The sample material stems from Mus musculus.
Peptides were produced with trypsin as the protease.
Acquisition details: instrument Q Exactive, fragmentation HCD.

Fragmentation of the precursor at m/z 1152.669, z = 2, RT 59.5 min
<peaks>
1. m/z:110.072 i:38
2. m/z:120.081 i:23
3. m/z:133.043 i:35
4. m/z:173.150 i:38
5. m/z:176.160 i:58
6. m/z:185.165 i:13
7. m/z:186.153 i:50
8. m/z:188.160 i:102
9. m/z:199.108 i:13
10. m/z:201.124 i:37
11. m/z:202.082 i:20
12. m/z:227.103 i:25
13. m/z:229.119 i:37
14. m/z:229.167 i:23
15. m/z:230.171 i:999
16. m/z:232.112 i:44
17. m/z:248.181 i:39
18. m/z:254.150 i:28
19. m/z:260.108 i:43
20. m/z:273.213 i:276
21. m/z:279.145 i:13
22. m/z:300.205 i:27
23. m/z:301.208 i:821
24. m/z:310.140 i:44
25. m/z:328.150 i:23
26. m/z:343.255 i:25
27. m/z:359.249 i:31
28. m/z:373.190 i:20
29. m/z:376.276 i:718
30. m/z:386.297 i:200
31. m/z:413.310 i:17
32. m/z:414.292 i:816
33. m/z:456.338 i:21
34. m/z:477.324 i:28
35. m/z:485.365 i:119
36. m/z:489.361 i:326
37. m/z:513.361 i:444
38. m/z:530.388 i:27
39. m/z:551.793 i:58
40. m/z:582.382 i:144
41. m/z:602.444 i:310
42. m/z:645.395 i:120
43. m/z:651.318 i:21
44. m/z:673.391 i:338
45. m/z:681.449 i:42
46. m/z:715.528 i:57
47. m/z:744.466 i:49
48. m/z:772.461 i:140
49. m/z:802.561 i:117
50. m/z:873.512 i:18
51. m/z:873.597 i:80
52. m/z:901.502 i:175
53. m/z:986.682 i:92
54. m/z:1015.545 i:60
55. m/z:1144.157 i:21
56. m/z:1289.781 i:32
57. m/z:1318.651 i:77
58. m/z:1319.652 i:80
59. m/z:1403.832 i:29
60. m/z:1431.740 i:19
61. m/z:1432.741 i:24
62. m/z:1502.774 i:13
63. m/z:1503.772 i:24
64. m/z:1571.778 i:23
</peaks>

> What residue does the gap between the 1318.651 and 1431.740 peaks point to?
Here the gap is 113.089, a match for leucine or isoleucine (L/I) with its residue mass of 113.084.

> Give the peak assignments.
376.276 y1, 489.361 y2, 602.444 y3, 715.528 y4, 802.561 y5, 873.597 y6, 986.682 y7, 1289.781 y10, 645.395 y10(2+), 1403.832 y11, 301.208 b1, 414.292 b2, 513.361 b3, 673.391 b4, 772.461 b5, 901.502 b6, 1015.545 b7, 1318.651 b10, 1431.740 b11, 1502.774 b12, 359.249 y1-NH3, 273.213 a1, 386.297 a2, 485.365 a3, 744.466 a5, 873.512 a6, 1144.157 precursor-NH3(2+), 201.124 SI internal, 202.082 NS internal, 229.119 VE internal, 232.112 VC(cam)-CO internal, 260.108 VC(cam) internal, 373.190 LVC(cam) internal, 133.043 imm C(cam), 230.171 cleaved tag, 1319.652 b10 iso1, 1432.741 b11 iso1

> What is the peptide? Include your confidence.
(tmt)-ALVC(cam)VENSTDLASILIK(tmt)
Certainty: 99%

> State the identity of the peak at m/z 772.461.
At m/z 772.461: b5, corresponding to the first 5 residues (ALVCV), charge 1+.

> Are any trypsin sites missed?
No, none.

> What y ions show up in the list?
y1, y2, y3, y4, y5, y6, y7, y10 and y11.

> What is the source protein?
Titin (Ttn, A2ASS6), residues 28706 to 28722.